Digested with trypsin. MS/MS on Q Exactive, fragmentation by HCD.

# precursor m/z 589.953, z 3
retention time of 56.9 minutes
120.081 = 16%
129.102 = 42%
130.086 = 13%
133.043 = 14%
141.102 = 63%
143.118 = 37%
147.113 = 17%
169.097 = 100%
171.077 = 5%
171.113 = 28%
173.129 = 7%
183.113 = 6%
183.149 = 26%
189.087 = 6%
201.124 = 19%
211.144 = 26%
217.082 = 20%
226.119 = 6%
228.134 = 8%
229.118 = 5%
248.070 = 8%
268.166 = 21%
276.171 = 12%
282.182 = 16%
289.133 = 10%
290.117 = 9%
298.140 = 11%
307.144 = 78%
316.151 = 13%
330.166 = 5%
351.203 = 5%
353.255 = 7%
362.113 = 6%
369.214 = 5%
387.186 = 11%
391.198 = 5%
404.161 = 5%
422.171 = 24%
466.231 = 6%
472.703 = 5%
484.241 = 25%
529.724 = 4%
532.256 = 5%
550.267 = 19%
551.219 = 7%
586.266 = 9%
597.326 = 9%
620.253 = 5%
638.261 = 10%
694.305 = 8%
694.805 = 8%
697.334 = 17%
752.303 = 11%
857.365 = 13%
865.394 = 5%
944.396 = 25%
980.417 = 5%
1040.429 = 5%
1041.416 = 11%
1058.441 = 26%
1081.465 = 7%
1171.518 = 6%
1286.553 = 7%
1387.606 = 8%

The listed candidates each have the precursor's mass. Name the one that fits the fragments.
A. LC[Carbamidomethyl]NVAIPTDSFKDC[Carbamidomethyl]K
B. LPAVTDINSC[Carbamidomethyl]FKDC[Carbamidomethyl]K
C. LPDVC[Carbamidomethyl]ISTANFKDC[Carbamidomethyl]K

Candidate B. Matching b and y ions: 5 for A, 18 for B and 6 for C.

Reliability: 0.99
Matched peaks: 147.113 y(1), 307.144 y(2), 422.171 y(3), 550.267 y(4), 697.334 y(5), 857.365 y(6), 944.396 y(7), 472.703 y(7)(2+), 1058.441 y(8), 529.724 y(8)(2+), 1171.518 y(9), 586.266 y(9)(2+), 1286.553 y(10), 1387.606 y(11), 694.305 y(11)(2+), 211.144 b(2), 282.182 b(3), 597.326 b(6), 129.102 y(1)-18, 130.086 y(1)-17, 289.133 y(2)-18, 290.117 y(2)-17, 404.161 y(3)-18, 532.256 y(4)-18, 1040.429 y(8)-18, 1041.416 y(8)-17, 183.149 a(2), 141.102 internal-PA-28, 143.118 internal-AV-28, 169.097 internal-PA, 171.113 internal-AV, 173.129 internal-VT-28, 183.113 internal-VT-18, 189.087 internal-TD-28, 201.124 internal-VT, 217.082 internal-TD, 228.134 internal-IN, 229.118 internal-DI, 248.070 internal-SC[Carbamidomethyl], 268.166 internal-PAV, 276.171 internal-FK, 298.140 internal-VTD-18, 316.151 internal-VTD, 330.166 internal-TDI, 362.113 internal-NSC[Carbamidomethyl], 369.214 internal-PAVT, 387.186 internal-AVTD, 391.198 internal-FKD, 484.241 internal-PAVTD, 120.081 immonium F, 133.043 immonium C(cam), 694.805 y(11)(2+)+i